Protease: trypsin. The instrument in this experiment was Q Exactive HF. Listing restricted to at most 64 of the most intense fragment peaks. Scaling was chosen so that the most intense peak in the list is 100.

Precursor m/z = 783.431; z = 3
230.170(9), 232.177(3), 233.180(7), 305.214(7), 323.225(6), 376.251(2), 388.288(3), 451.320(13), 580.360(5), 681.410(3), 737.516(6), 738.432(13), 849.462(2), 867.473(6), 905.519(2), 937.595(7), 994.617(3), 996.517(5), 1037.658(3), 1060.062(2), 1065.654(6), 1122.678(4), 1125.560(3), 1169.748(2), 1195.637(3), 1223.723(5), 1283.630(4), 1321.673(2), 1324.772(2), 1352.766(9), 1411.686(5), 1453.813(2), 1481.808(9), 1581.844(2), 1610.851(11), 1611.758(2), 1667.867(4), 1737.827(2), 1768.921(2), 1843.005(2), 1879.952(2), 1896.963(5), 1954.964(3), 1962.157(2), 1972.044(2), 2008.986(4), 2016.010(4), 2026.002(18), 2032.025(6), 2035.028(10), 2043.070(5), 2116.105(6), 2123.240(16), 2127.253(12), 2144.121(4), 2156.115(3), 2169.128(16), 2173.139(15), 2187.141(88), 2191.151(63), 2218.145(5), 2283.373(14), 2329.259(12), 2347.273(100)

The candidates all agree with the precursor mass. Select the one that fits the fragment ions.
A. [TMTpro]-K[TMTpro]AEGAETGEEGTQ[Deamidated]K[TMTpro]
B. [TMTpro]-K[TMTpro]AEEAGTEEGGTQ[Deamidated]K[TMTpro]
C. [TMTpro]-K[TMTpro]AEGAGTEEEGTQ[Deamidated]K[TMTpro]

It's C: [TMTpro]-K[TMTpro]AEGAGTEEEGTQ[Deamidated]K[TMTpro].

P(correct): 0.99
Annotated peaks:
451.320 → y1+
738.432 → y4+
1610.851 → b10+
1352.766 → b8+
1481.808 → b9+
305.214 → whole tag
937.595 → b3+
867.473 → y5+
1065.654 → b5+
737.516 → b1+
1223.723 → b7+
996.517 → y6+
1411.686 → y11+
580.360 → y2+
1122.678 → b6+
1283.630 → y9+
1667.867 → b11+
681.410 → y3+
1125.560 → y7+
1037.658 → a5+
994.617 → b4+
1453.813 → a9+
1768.921 → b12+
1611.758 → y13+
849.462 → y5-H2O+
1879.952 → b13-H2O+
1324.772 → a8+